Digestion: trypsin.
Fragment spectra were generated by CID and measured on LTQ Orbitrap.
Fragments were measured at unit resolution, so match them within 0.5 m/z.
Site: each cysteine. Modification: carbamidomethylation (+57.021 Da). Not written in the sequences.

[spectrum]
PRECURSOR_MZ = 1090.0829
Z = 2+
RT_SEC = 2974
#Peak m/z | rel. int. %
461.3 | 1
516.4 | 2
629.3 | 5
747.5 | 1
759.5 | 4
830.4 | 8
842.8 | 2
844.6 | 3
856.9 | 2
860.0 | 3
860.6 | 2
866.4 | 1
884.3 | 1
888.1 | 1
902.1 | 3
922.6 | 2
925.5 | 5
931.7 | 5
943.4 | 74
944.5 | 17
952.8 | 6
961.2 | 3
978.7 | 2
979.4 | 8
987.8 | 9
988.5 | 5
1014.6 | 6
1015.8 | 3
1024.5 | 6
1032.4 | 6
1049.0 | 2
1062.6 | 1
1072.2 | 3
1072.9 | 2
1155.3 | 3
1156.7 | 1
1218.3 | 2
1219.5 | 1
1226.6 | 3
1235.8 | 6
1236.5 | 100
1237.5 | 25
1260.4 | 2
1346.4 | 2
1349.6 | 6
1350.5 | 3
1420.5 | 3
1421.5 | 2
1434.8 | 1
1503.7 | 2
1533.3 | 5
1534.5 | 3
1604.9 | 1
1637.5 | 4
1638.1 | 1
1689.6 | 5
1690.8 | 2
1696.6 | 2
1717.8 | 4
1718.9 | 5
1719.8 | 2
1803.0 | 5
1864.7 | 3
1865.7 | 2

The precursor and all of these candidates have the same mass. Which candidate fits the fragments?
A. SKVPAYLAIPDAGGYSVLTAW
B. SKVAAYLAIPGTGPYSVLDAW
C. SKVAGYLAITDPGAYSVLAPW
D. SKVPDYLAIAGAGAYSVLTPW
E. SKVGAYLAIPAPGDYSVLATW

A, namely SKVPAYLAIPDAGGYSVLTAW. Number of matched b and y ions: 17 for A, 4 for B, 2 for C, 3 for D and 6 for E.

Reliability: 99%
What each peak is: 629.3 -> b6-17; 759.5 -> b7; 830.4 -> b8; 925.5 -> b9-18; 943.4 -> b9; 944.5 -> b9 M+1; 979.4 -> b20-18^2+ or b20-17^2+; 987.8 -> b20^2+; 1024.5 -> y10; 1226.6 -> b12; 1236.5 -> y12; 1237.5 -> y12 M+1; 1349.6 -> y13; 1350.5 -> y13 M+1; 1420.5 -> y14; 1421.5 -> y14 M+1; 1803.0 -> b18; 1864.7 -> y18; 1865.7 -> y18 M+1